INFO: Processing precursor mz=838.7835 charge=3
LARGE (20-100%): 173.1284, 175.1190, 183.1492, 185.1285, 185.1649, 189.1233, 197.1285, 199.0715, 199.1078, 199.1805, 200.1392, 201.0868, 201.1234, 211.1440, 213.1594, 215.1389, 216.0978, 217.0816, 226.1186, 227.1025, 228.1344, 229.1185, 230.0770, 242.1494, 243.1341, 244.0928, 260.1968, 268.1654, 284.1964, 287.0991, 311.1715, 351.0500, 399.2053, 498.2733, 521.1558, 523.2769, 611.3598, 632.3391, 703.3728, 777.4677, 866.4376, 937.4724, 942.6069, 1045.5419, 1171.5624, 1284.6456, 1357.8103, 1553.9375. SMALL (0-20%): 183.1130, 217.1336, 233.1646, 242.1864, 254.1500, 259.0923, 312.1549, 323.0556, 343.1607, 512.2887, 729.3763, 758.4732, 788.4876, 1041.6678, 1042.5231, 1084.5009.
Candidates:
#1 VPAMVISTNEELVIAEDTAKLTGL [90%]
Calculated mass: 2513.3299 Da | Matched intensity: 15% | Backbone bonds with an ion: 9 of 23 | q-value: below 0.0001 | Protein match: Acetate kinase (ackA, B6EI59) | Location: 375-398 | Taxon: Aliivibrio salmonicida | Neutral mass: 2513.329 Da | Order not fixed by the main ion series: V1-P2, S7-E10, V13-T22, G23-L24
Explained peaks:
189.1233 y2
197.1285 b2
268.1654 b3
399.2053 b4
498.2733 b5
611.3598 b6
1042.5231 b10
1171.5624 b11
1284.6456 b12

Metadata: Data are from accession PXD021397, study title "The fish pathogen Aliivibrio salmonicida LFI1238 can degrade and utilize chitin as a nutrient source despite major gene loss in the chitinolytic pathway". The sample comes from Aliivibrio salmonicida LFI1238. Recorded for this sample: strain: LFI1238; medium: minimal medium with 1% beta-chitin as sole carbon source; time: mid-exponential phase. The digesting enzyme was trypsin. The mass spectrometer used was Q Exactive, with HCD as the fragmentation method.